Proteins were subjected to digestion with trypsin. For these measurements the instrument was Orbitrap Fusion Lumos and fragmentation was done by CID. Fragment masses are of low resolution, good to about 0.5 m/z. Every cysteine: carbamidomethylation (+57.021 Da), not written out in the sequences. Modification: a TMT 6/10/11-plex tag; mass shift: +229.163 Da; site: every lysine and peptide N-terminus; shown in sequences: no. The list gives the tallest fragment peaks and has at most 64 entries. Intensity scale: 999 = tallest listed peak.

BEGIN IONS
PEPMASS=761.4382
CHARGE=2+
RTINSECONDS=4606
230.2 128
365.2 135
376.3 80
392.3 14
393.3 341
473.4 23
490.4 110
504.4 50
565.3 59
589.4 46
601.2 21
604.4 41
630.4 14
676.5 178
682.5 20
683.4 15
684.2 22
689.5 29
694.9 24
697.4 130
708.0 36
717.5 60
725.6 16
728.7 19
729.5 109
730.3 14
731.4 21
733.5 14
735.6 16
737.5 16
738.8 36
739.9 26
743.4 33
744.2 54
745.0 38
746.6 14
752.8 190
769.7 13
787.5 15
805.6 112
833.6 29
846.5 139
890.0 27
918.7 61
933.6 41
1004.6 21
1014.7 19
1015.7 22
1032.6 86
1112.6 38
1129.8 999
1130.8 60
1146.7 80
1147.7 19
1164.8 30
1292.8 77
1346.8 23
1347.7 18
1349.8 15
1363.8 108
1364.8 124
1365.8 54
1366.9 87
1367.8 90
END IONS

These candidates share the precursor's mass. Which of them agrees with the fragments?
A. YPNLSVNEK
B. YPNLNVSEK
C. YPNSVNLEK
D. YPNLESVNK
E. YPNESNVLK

The answer is D.

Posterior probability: 99%
Explained peaks: 376.3 = y1 | 589.4 = y3 | 676.5 = y4 | 805.6 = y5 | 918.7 = y6 | 1129.8 = y8 | 565.3 = y8^2 | 393.3 = b1 | 604.4 = b3 | 717.5 = b4 | 846.5 = b5 | 933.6 = b6 | 1146.7 = b8 | 787.5 = y5-18 | 1112.6 = y8-17 | 365.2 = a1 | 689.5 = a4 | 1004.6 = a7 | 490.4 = b2 or y2 | 1032.6 = y7 or b7 | 752.8 = precursor-18^2 | 1130.8 = y8 isotope | 1147.7 = b8 isotope